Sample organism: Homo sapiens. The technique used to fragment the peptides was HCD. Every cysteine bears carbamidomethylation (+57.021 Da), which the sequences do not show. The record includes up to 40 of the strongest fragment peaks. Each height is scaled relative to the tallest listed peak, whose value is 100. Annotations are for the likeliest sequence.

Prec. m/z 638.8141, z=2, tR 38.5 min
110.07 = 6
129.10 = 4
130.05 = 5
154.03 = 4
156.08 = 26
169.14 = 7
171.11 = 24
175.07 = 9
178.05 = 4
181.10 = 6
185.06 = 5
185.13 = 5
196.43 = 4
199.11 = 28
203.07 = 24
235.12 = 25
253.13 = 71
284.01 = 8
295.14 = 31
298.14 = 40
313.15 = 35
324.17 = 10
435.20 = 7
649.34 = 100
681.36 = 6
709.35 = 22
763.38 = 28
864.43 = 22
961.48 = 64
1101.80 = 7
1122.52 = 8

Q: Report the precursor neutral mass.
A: A neutral mass of 1275.614 Da follows from (m/z − 1.00728) × 2.

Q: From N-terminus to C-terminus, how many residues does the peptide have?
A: It has 12 residues.

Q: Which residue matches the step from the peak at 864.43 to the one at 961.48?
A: Observed difference: 97.05. Matching residue: proline (P). Residue mass: 97.05.

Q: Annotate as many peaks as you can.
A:
649.34 → y6
253.13 → y2
961.48 → y9
298.14 → b3-H2O
313.15 → internal PTN
295.14 → internal PTN-H2O
763.38 → y7
199.11 → internal PT
156.08 → y1
235.12 → y2-H2O
171.11 → internal PT-CO
203.07 → b2
864.43 → y8
324.17 → y3
175.07 → a2
435.20 → y4-H2O
110.07 → H immonium
181.10 → internal PT-H2O
185.06 → b2-H2O

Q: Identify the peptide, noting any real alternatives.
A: DSLPTNPVEAPH
Chance of being right: 99%

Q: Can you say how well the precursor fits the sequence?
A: Calculated m/z 638.8120 implies an error of +3.2 ppm.